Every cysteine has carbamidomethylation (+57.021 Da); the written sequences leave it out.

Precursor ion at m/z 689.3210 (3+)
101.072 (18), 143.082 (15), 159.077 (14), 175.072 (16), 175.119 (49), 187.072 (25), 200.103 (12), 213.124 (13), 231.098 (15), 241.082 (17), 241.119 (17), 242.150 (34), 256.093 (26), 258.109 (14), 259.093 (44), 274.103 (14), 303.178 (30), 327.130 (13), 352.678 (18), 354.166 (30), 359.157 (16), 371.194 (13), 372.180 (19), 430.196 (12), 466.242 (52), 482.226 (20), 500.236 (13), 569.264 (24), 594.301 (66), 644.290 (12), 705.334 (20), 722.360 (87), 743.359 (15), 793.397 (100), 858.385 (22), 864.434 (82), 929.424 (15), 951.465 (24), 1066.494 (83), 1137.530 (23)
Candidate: EELQSGVDAAN[Deamidated]SAAQQYQR
Assignment confidence: 0.99
Precursor error: +3.1 ppm
Intensity explained: 92%
Cleavages seen: 16 of 18
Protein's organism: Homo sapiens
Labelled peaks:
175.119 y1
303.178 y2
466.242 y3
594.301 y4
722.360 y5
793.397 y6
864.434 y7
951.465 y8
1066.494 y9
1137.530 y10
569.264 y10++
259.093 b2
372.180 b3
500.236 b4
644.290 b6
743.359 b7
858.385 b8
929.424 b9
705.334 y5-NH3
241.082 b2-H2O
354.166 b3-H2O
482.226 b4-H2O
231.098 a2
143.082 AA internal
159.077 SA internal
187.072 DA internal
200.103 AQ internal
242.150 LQ internal
256.093 AN[Deamidated]S-H2O internal
258.109 DAA internal
274.103 AN[Deamidated]S internal
359.157 SGVD internal
371.194 ELQ internal
101.072 imm. Q

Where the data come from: The sample derives from Homo sapiens. Sample conditions: material: colorectal tissue, microdissected cells (FFPE); clinical group: adenoma. Peptides were generated by digestion with trypsin. Fragmented using HCD.